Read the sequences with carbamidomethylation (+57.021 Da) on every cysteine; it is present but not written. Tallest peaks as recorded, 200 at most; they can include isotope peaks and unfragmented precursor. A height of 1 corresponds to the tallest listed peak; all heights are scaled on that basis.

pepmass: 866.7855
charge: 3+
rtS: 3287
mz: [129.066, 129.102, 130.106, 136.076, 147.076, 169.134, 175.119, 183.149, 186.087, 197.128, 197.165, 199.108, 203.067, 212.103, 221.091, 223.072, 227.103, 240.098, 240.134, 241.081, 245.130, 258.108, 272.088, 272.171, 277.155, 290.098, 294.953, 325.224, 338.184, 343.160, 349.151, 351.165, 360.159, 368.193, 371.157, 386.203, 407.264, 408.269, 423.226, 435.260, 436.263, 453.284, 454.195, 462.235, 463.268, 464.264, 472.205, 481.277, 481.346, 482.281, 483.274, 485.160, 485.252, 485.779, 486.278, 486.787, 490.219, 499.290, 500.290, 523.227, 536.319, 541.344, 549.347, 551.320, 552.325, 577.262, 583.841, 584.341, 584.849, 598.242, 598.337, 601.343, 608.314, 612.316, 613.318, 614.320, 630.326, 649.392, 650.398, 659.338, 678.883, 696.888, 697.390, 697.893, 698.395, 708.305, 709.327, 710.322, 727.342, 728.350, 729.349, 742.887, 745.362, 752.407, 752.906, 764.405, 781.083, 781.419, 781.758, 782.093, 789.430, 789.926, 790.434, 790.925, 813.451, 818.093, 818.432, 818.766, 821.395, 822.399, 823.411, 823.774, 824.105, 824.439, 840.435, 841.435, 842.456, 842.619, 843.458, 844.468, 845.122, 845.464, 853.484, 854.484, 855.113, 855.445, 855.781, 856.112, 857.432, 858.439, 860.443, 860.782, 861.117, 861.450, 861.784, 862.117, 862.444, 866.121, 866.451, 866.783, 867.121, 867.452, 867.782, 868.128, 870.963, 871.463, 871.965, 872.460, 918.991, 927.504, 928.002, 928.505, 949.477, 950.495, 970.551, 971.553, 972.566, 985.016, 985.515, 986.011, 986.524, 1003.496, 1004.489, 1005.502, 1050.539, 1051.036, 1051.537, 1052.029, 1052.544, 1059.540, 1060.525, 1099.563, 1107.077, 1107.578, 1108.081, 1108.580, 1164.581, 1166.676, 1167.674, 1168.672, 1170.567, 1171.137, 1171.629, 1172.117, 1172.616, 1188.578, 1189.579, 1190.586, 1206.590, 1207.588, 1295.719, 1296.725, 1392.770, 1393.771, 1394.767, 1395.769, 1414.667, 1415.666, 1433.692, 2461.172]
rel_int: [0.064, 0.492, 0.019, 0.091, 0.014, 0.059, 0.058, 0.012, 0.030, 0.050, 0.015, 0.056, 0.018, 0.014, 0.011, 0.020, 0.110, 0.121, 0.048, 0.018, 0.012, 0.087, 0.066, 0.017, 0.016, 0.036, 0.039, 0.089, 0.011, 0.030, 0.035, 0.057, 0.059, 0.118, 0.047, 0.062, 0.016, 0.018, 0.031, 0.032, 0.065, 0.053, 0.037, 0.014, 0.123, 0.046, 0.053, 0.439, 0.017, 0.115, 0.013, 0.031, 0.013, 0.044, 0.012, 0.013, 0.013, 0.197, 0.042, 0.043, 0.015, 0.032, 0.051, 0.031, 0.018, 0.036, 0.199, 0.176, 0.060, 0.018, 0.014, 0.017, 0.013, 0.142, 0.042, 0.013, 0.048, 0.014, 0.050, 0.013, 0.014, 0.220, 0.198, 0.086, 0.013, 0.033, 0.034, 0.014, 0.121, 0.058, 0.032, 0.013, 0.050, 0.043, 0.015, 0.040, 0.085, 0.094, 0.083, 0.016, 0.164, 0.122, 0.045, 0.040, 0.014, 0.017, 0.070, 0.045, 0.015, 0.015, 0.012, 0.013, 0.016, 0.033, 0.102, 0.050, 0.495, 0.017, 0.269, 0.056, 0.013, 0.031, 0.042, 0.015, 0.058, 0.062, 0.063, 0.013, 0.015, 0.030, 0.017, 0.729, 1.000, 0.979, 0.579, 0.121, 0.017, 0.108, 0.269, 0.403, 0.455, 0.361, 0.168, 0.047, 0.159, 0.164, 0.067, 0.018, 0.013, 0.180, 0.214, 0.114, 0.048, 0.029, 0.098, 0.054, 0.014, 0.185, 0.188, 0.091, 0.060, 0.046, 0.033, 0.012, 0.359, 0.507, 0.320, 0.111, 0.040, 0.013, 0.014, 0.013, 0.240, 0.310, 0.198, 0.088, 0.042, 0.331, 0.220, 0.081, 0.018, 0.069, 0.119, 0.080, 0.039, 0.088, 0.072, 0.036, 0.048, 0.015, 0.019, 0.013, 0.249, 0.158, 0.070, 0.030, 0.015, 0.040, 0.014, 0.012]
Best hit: EQKIMDLYGQPEPVKPFLFYR
How sure: 0.99
Calculated monoisotopic mass: 2597.3352 Da | Mass error: -0.2 ppm | Explained intensity: 81% | Cleavages seen: 17 of 20 | Species: Homo sapiens | Order taken from the database: G9-Q10, P13-V14, P16-F17
Peak identities:
| m/z | ion |
|---|---|
| 175.119 | y1 +R |
| 338.184 | y2 +Y |
| 485.252 | y3 +F |
| 598.337 | y4 +L |
| 842.456 | y6 +PF |
| 970.551 | y7 +K |
| 485.779 | y7++ |
| 1166.676 | y9 +PV |
| 583.841 | y9++ |
| 1295.719 | y10 +E |
| 1392.770 | y11 +P |
| 696.888 | y11++ |
| 789.430 | y13++ +GQ |
| 870.963 | y14++ +Y |
| 927.504 | y15++ +L |
| 985.016 | y16++ +D |
| 1050.539 | y17++ +M |
| 1107.077 | y18++ +I |
| 1171.137 | y19++ +K |
| 781.083 | y19+++ |
| 823.774 | y20+++ +Q |
| 258.108 | b2 +EQ |
| 386.203 | b3 +K |
| 499.290 | b4 +I |
| 630.326 | b5 +M |
| 745.362 | b6 +D |
| 858.439 | b7 +L |
| 1206.590 | b10 +YGQ |
| 752.407 | y12-NH3++ |
| 918.991 | y15-NH3++ |
| 240.098 | b2-H2O |
| 241.081 | b2-NH3 |
| 368.193 | b3-H2O |
| 481.277 | b4-H2O |
| 612.316 | b5-H2O |
| 727.342 | b6-H2O |
| 840.435 | b7-H2O |
| 1003.496 | b8-H2O |
| 1060.525 | b9-H2O |
| 1188.578 | b10-H2O |
| 1414.667 | b12-H2O |
| 1415.666 | b12-NH3 |
| 860.782 | precursor-H2O+++ |
| 866.783 | precursor+++ |
| 169.134 | internal PV-CO |
| 186.087 | internal GQ |
| 197.128 | internal PV |
| 199.108 | internal PE-CO |
| 221.091 | internal YG |
| 227.103 | internal PE |
| 245.130 | internal IM |
| 277.155 | internal LY |
| 325.224 | internal PVK |
| 349.151 | internal YGQ |
| 360.159 | internal IMD |
| 423.226 | internal PEPV |
| 462.235 | internal LYGQ |
| 523.227 | internal MDLY |
| 551.320 | internal PEPVK |
| 136.076 | immonium Y |
| 482.281 | b4-H2O isotope |
| 486.278 | y7++ isotope |
| 500.290 | b4 isotope |
| 552.325 | internal PEPVK isotope |
| 584.341 | y9++ isotope |
| 613.318 | b5-H2O isotope |
| 614.320 | b5-H2O 2nd isotope |
| 697.390 | y11++ isotope |
| 697.893 | y11++ 2nd isotope |
| 698.395 | y11++ 3rd isotope |
| 728.350 | b6-H2O isotope |
| 729.349 | b6-H2O 2nd isotope |
| 752.906 | y12-NH3++ isotope |
| 781.419 | y19+++ isotope |
| 781.758 | y19+++ 2nd isotope |
| 782.093 | y19+++ 3rd isotope |
| 789.926 | y13++ isotope |
| 790.434 | y13++ 2nd isotope |
| 824.105 | y20+++ isotope |
| 824.439 | y20+++ 2nd isotope |
| 841.435 | b7-H2O isotope |
| 843.458 | y6 isotope |
| 844.468 | y6 2nd isotope |
| 845.464 | y6 3rd isotope |
| 861.117 | precursor-H2O+++ isotope |
| 861.450 | precursor-H2O+++ 2nd isotope |
| 861.784 | precursor-H2O+++ 3rd isotope |
| 867.121 | precursor+++ isotope |
| 867.452 | precursor+++ 2nd isotope |
| 867.782 | precursor+++ 3rd isotope |
| 871.463 | y14++ isotope |
| 871.965 | y14++ 2nd isotope |
| 872.460 | y14++ 3rd isotope |
| 928.002 | y15++ isotope |
| 928.505 | y15++ 2nd isotope |
| 971.553 | y7 isotope |
| 985.515 | y16++ isotope |
| 986.011 | y16++ 2nd isotope |
| 1051.036 | y17++ isotope |
| 1051.537 | y17++ 2nd isotope |
| 1107.578 | y18++ isotope |
| 1108.081 | y18++ 2nd isotope |
| 1108.580 | y18++ 3rd isotope |
| 1167.674 | y9 isotope |
| 1168.672 | y9 2nd isotope |
| 1171.629 | y19++ isotope |
| 1189.579 | b10-H2O isotope |
| 1190.586 | b10-H2O 2nd isotope |
| 1207.588 | b10 isotope |
| 1296.725 | y10 isotope |
| 1393.771 | y11 isotope |
| 1394.767 | y11 2nd isotope |
| 1395.769 | y11 3rd isotope |

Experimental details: The analysed material came from Homo sapiens. The proteins underwent trypsin digestion. Precursors were fragmented using HCD.